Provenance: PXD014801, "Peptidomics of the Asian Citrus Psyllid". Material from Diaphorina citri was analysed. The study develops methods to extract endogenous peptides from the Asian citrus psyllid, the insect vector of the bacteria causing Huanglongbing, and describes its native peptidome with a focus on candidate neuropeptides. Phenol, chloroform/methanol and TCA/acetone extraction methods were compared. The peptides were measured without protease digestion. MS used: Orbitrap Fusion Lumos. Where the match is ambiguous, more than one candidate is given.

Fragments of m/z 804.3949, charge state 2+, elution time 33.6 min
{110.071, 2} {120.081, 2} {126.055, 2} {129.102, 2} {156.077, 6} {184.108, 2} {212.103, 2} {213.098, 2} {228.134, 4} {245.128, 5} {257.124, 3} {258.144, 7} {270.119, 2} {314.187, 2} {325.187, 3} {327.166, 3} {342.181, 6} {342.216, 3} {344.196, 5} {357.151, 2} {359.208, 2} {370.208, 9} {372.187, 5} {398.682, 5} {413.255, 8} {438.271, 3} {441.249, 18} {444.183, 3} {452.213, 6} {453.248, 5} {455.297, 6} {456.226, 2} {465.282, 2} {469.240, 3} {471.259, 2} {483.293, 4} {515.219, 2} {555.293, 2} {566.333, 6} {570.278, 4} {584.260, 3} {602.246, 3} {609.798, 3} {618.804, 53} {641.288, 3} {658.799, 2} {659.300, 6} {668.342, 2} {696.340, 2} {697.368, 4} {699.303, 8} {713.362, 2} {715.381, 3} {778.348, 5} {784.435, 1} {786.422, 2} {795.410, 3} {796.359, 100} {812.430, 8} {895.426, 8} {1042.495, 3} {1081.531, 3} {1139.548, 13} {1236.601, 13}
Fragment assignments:
156.08  y1 +H
213.10  y2 +G
270.12  y3 +G
357.15  y4 +S
444.18  y5 +S
515.22  y6 +A
602.25  y7 +S
699.30  y8 +P
796.36  y9 +P
398.68  y9++
895.43  y10 +V
1042.50  y11 +F
1139.55  y12 +P
570.28  y12++
1236.60  y13 +P
618.80  y13++
258.14  b3 +SGI
372.19  b4 +N
469.24  b5 +P
713.36  b7 +PF
812.43  b8 +V
778.35  y9-H2O
609.80  y13-H2O++
452.21  b5-NH3
696.34  b7-NH3
795.41  b8-NH3
784.44  a8
184.11  internal NP-CO
212.10  internal NP
228.13  internal IN
245.13  internal PF
325.19  internal INP
342.18  internal PPF
344.20  internal PFV
441.25  internal PPFV
456.23  internal NPPF
110.07  imm. H
120.08  imm. F
Leading candidate: SGINPPFVPPSASSGGH [99%]
Calculated mass: 1606.7740 Da | Mass error: +0.8 ppm | Matched intensity: 78% | Cleavages seen: 14 of 16 | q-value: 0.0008 | Protein match: Alpha-endosulfine (LOC103520391, A0A1S3DKE3) | Organism: Diaphorina citri | Residues the ladder does not order: S1-I3